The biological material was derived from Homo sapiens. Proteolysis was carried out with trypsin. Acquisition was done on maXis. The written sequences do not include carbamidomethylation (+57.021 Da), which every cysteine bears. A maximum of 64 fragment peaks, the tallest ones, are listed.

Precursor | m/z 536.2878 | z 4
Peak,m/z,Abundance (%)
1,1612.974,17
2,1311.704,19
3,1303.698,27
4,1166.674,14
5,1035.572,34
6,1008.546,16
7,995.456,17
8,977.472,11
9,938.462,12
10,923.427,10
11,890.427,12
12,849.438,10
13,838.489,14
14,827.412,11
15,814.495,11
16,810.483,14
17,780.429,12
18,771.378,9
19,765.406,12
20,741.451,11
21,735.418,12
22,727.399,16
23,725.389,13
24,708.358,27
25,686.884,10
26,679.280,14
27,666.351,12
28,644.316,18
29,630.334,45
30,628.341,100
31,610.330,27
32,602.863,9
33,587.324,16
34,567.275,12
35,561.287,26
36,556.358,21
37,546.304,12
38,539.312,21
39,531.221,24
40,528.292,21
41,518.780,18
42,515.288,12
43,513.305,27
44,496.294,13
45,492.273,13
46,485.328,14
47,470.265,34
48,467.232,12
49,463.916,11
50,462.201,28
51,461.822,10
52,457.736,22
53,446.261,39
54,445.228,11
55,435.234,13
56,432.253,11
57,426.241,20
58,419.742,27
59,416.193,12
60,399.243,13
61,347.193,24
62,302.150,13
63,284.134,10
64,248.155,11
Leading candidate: LRKDDPLTNLNT(-h2o)AFDVAEK
Estimated probability: 50%
Other candidates: LRKDDPLT(-h2o)NLNTAFDVAEK (30%); another sequence or form (20%)
Measured neutral mass: 2141.122 Da
Fragment assignments (first sequence):
b4-H2O^2	248.16
int. T(-h2o)AF	302.15
y3	347.19
int. NT(-h2o)AF	416.19
b7^2	419.74
y4	446.26
b8^2	470.27
b4-NH3	496.29
b4	513.31
b9-NH3^2	518.78
y5	561.29
b5-H2O	610.33
b5	628.34
y12-NH3^2	644.32
y6	708.36
b6	725.39
a7	810.48
b7	838.49
b9-H2O	1035.57